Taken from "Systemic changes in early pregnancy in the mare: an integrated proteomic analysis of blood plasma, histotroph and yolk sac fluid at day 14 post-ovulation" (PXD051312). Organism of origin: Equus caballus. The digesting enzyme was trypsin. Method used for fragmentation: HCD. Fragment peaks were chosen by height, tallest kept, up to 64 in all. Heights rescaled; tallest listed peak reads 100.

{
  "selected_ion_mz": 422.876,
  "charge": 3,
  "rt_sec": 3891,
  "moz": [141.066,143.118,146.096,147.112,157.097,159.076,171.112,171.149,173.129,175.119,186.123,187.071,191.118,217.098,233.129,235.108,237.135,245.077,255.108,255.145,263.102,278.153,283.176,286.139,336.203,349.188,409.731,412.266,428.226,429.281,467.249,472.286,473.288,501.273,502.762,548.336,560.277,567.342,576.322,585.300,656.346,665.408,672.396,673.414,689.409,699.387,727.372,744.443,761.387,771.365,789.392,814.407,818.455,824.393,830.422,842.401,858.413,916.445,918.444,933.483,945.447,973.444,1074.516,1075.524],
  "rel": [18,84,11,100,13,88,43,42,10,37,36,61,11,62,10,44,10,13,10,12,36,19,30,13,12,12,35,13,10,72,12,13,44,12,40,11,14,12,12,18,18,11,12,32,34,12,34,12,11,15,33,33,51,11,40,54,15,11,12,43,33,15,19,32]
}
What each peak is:
y1	147.112
y2	278.153
y3	349.188
y5	576.322
y6	689.409
y7	818.455
y7^2	409.731
y8	933.483
y8^2	467.249
y9^2	502.762
y10^2	560.277
b2	263.102
y8-NH3	916.445
a2	235.108
LRAA internal	412.266
Ranking:
1. FDADELRAAMK | 99%
PTMs: none
Calculated mass: 1265.6074 Da
Matched intensity: 27%
Bond coverage: 9 of 10
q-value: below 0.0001
Neutral mass: 1265.606 Da
Probable second peptide in the scan: GVDRTPYLGDVAVVVHPGKK/5 at m/z 422.24, with b2 157.097, b4 428.226, y4 429.281, y6 665.408, b7 789.392, b10 1074.516